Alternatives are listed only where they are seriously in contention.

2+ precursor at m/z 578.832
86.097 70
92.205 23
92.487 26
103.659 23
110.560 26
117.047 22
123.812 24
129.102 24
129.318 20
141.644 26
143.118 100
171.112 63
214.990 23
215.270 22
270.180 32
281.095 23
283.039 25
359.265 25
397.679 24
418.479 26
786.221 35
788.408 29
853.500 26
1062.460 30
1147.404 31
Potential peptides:
#1 GLVVDQDALVK (confidence 0.90)
Molecular formula: C51H89N13O17
Share of listed intensity explained: 43%
Backbone bonds with an ion: 4 of 10
Protein: Zgc:136493 (LOC115579478, A0A671TN04)
Residues: 283-293
Residues whose order the peaks leave open: G1-L2, D5-A8, L9-K11
Peak assignments:
359.27: y3
788.41: y7
171.11: b2
270.18: b3
129.10: y1-H2O
143.12: a2
86.10: imm L/I

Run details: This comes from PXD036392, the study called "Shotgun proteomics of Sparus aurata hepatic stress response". In terms of species, the sample is from Sparus aurata. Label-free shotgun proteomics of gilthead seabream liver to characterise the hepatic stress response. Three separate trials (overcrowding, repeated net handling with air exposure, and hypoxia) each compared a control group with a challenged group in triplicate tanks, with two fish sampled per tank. Liver proteins extracted in urea/thiourea/CHAPS, cleaned up, SP3 digestion with Trypsin/LysC; 500 ng peptides on nanoLC (50 cm C18 EASY-Spray) coupled to Q Exactive, positive-mode DDA top-10 HCD, label-free. Sample conditions: material: liver; trial: overcrowding; time: 54 days. enzyme=trypsin. Recorded on Q Exactive.